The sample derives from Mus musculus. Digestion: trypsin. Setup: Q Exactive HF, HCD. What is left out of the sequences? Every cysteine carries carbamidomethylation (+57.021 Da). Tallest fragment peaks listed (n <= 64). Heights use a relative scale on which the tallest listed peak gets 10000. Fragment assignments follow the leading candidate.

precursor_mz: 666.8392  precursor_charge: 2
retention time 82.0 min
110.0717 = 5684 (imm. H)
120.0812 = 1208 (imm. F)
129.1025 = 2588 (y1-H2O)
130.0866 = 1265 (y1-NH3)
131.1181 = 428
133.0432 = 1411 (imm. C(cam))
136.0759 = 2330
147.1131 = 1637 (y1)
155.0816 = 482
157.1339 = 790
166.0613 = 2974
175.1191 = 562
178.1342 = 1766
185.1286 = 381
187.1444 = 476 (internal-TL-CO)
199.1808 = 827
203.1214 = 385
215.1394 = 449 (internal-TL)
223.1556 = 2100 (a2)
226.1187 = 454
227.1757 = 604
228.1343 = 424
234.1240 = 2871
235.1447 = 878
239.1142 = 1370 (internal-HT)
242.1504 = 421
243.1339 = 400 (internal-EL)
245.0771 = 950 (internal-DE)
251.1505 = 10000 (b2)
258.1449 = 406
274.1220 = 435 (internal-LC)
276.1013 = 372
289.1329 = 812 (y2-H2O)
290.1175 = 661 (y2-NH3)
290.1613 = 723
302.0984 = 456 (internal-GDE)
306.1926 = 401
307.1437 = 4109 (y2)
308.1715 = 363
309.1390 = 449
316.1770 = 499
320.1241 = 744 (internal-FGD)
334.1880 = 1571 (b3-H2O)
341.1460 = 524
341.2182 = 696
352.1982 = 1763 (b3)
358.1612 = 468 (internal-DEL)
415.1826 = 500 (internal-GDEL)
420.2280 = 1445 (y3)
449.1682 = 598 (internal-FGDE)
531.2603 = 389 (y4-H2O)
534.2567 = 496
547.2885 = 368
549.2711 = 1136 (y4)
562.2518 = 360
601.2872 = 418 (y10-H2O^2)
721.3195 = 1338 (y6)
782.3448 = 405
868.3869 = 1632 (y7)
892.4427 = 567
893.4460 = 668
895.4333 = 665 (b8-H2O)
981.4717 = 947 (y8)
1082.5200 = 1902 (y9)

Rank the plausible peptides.
LHTLFGDELCK, 99%

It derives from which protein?
Albumin (ALB, P02769, Bos taurus), residues 90 to 100.

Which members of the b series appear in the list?
b2 and b3.

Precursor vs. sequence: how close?
Expected m/z 666.8345; deviation +7.1 ppm.